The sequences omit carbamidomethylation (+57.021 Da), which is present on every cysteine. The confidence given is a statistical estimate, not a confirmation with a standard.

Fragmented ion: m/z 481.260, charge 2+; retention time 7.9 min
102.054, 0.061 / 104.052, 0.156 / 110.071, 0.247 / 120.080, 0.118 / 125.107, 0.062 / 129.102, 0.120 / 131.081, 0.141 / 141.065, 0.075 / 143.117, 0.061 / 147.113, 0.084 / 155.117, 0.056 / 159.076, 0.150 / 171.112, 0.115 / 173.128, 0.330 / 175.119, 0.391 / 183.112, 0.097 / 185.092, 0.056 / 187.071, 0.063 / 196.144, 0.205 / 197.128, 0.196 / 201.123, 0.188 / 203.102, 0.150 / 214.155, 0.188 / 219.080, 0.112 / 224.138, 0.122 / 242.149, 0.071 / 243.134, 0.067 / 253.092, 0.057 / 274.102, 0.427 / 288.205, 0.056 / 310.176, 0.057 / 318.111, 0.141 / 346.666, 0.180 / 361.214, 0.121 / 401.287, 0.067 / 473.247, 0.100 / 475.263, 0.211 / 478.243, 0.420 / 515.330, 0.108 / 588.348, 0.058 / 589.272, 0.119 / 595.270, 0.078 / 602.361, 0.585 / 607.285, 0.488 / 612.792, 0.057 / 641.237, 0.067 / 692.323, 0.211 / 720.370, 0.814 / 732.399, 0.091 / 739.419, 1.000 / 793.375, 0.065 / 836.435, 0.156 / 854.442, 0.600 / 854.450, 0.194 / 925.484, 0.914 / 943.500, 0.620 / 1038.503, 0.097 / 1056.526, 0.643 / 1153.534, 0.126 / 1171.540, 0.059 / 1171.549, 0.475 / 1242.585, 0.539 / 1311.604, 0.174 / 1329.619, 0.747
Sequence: QLLETMAR (98%)
Mods: none | Elemental formula: C40H72N12O13S | Matched intensity: 19% | Bonds covered: 4 of 7 | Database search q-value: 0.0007 | Neutral mass: 960.505 Da | Order not fixed by the main ion series: Q1-L2, T5-A7
Peak identities: y1 = 175.119, y4 = 478.243, y5 = 607.285, y6 = 720.370, b2 = 242.149, y5-H2O = 589.272, b2-H2O = 224.138, a2 = 214.155, imm. E = 102.054, imm. M = 104.052

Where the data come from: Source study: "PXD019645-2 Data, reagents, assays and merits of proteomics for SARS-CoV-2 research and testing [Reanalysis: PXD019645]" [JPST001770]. Cleaved with trypsin. Analysis was carried out on Orbitrap Fusion Lumos.